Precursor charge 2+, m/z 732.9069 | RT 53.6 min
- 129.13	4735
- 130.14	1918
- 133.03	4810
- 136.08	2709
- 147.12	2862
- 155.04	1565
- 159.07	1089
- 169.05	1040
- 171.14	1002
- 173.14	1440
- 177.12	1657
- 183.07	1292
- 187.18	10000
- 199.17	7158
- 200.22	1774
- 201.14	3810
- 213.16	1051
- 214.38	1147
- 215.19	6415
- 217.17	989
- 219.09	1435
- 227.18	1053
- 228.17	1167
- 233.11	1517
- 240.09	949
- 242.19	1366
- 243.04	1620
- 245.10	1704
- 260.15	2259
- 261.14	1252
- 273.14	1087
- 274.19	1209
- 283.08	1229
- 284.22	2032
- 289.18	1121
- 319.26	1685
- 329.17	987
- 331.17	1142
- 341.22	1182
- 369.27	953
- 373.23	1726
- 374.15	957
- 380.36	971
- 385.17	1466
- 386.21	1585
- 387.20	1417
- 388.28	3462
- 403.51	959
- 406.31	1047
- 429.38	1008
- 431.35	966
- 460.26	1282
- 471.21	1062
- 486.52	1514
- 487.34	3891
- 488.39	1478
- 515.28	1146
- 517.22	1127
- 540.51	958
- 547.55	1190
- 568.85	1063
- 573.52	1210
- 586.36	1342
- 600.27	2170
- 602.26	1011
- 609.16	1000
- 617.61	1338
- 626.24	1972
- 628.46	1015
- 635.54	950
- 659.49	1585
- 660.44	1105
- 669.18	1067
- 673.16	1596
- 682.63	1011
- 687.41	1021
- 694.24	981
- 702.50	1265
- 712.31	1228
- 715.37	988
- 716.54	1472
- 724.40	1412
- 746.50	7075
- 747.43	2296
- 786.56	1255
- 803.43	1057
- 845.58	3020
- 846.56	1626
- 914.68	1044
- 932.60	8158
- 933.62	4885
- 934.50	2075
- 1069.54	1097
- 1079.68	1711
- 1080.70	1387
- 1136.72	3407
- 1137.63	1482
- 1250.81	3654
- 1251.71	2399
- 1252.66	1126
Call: TLNGFSVSGDVKIK
Conf.: very high, 99%
Close rivals: nothing close
Theoretical neutral mass: 1463.7984 Da | Error: +0.6 ppm | Share of listed intensity explained: 45% | Cleavages seen: 12 of 13 | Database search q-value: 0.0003 | Taxon: Ruminiclostridium cellulolyticum | Neutral mass: 1463.799 Da | Stretches of unproven order: G9-D10
Annotation: 147.12 [y1], 260.15 [y2], 388.28 [y3], 487.34 [y4], 659.49 [y6], 746.50 [y7], 845.58 [y8], 932.60 [y9], 1079.68 [y10], 540.51 [y10++], 1136.72 [y11], 568.85 [y11++], 1250.81 [y12], 682.63 [y13++], 215.19 [b2], 329.17 [b3], 386.21 [b4], 129.13 [y1-H2O], 242.19 [y2-H2O], 369.27 [b4-NH3], 515.28 [b5-H2O], 187.18 [a2], 488.39 [y4 13C], 747.43 [y7 13C], 846.56 [y8 13C], 933.62 [y9 13C], 1080.70 [y10 13C], 1137.63 [y11 13C], 1251.71 [y12 13C]

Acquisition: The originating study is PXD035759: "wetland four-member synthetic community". Cell pellets lysed in SDS/DTT buffer at 60 °C, TCA/acetone precipitation, filter-aided sample preparation with Trypsin/LysC digestion; 2D-LC-MS/MS, label-free, on an Orbitrap instrument. The sample: organism: Ruminiclostridium cellulolyticum + Desulfovibrio vulgaris + Methanospirillum hungatei + Methanosaeta concilii; strain: H10 + Hildenborough + JF-1 + GP6; material: cells (quad-culture cell pellet); medium: modified VM medium with 10 g/L cellulose. Protease used: trypsin. MS instrument: LTQ Orbitrap Elite | fragmentation: HCD. Expect fragment mass errors of up to 0.5 m/z.